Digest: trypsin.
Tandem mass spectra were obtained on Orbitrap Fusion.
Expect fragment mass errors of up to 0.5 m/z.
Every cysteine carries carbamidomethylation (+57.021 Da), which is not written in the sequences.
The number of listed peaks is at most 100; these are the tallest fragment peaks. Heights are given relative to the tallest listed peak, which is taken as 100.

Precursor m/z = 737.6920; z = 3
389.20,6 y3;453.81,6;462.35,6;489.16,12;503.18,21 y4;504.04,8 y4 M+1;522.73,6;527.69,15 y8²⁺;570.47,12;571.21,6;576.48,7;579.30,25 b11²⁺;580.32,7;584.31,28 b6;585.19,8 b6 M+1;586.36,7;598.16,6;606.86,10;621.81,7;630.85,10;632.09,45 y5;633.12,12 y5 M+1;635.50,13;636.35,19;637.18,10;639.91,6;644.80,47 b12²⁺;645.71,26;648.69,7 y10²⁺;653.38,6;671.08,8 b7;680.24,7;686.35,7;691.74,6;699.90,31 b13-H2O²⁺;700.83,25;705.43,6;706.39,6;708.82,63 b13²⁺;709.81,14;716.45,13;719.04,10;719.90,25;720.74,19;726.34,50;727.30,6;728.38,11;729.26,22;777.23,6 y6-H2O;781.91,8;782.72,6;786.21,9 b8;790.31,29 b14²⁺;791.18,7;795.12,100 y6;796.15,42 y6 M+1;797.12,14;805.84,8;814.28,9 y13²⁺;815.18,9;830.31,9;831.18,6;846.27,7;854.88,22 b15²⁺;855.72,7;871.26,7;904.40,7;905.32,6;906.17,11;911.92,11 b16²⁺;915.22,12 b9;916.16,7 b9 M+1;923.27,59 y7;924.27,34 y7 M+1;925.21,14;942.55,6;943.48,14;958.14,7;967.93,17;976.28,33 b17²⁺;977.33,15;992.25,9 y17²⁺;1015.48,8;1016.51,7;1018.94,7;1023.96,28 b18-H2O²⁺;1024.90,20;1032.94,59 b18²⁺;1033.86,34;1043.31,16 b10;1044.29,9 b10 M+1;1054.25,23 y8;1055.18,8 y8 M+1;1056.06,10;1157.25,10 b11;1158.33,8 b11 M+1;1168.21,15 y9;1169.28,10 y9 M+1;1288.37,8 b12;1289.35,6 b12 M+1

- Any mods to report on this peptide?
  Nope.

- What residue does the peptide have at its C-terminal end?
  K = lysine.

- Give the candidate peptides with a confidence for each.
  KVVGSISDEQNMQYENEIK (0.99)

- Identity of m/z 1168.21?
  The ion y9 gives the peak at m/z 1168.21; it corresponds to the last 9 residues (NMQYENEIK), charge 1+.

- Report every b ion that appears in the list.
  b6, b7, b8, b9, b10, b11, b12, b13, b14, b15, b16, b17 and b18.

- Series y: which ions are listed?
  y3, y4, y5, y6, y7, y8, y9, y10, y13 and y17.

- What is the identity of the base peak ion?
  The ion y6 accounts for m/z 795.12: the last 6 residues (YENEIK), charge 1+.